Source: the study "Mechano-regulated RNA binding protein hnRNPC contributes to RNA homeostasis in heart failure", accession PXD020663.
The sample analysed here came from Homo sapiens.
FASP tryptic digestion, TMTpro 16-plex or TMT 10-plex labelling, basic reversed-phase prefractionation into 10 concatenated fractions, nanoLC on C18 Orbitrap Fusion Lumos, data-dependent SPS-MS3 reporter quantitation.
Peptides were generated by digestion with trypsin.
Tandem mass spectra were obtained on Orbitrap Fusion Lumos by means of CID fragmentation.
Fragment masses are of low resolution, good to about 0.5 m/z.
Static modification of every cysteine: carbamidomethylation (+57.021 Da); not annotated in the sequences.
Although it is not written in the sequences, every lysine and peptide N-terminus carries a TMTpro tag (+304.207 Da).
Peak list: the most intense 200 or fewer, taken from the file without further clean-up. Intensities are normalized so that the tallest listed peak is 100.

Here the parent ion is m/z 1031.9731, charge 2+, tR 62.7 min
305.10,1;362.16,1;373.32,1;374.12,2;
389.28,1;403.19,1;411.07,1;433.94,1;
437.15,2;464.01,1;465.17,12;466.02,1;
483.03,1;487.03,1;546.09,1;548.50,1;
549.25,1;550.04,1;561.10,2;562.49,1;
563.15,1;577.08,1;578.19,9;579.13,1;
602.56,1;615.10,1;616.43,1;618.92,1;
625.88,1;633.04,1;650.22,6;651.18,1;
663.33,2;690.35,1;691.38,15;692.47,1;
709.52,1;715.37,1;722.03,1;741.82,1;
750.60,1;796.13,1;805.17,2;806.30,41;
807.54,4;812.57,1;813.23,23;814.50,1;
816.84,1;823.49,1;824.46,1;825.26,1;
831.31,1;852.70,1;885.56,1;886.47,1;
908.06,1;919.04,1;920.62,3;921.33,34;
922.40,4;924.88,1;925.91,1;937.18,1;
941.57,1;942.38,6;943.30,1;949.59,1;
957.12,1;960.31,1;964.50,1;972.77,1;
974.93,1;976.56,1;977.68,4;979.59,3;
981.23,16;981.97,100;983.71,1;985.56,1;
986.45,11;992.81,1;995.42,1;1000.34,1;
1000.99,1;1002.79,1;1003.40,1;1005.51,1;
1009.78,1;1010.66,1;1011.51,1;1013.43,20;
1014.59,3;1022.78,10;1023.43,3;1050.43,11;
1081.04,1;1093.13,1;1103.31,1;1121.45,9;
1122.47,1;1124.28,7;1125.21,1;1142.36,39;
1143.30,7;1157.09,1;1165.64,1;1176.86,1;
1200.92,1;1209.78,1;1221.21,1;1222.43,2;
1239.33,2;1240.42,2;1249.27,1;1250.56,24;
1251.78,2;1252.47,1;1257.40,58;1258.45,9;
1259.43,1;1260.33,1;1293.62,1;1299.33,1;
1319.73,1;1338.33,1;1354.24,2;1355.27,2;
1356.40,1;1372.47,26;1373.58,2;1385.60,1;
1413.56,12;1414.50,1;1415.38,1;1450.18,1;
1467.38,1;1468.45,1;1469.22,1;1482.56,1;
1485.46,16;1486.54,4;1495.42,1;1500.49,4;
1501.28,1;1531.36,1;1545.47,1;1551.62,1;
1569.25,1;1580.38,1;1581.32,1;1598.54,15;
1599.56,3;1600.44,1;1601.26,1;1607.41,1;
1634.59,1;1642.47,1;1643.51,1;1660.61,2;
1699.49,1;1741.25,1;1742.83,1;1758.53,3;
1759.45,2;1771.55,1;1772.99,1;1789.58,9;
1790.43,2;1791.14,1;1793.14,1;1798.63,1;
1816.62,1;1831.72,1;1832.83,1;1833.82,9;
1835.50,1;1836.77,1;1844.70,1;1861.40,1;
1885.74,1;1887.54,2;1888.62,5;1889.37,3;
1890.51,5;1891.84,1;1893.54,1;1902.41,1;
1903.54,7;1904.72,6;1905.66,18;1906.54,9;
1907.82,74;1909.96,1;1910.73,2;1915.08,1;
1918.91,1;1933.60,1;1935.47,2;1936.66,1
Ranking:
* CLLDDEAEYSCEVR [near certain]
Modified residues: only the fixed ones
Molecular formula: C79[13C]7H136N20[15N]2O32S2
Error: +0.4 ppm
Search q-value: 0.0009
From protein: Titin (TTN, Q8WZ42)
Location: 13362-13375
Protein's organism: Homo sapiens
Residues the ladder does not order: C11-E12
Matched peaks:
650.22 y5
813.23 y6 +Y
942.38 y7 +E
1013.43 y8 +A
1142.36 y9 +E
1257.40 y10 +D
1372.47 y11 +D
1485.46 y12 +L
1598.54 y13 +L
465.17 b1 +C
578.19 b2 +L
691.38 b3 +L
806.30 b4 +D
921.33 b5 +D
1050.43 b6 +E
1121.45 b7 +A
1250.56 b8 +E
1413.56 b9 +Y
1500.49 b10 +S
1789.58 b12 +CE
1888.62 b13 +V
1124.28 y9-H2O
1239.33 y10-H2O
1240.42 y10-NH3
663.33 a3
1022.78 precursor-H2O++
466.02 b1 isotope
579.13 b2 isotope
651.18 y5 isotope
692.47 b3 isotope
922.40 b5 isotope
943.30 y7 isotope
1014.59 y8 isotope
1122.47 b7 isotope
1125.21 y9-H2O isotope
1143.30 y9 isotope
1258.45 y10 isotope
1373.58 y11 isotope
1414.50 b9 isotope
1486.54 y12 isotope
1599.56 y13 isotope
1790.43 b12 isotope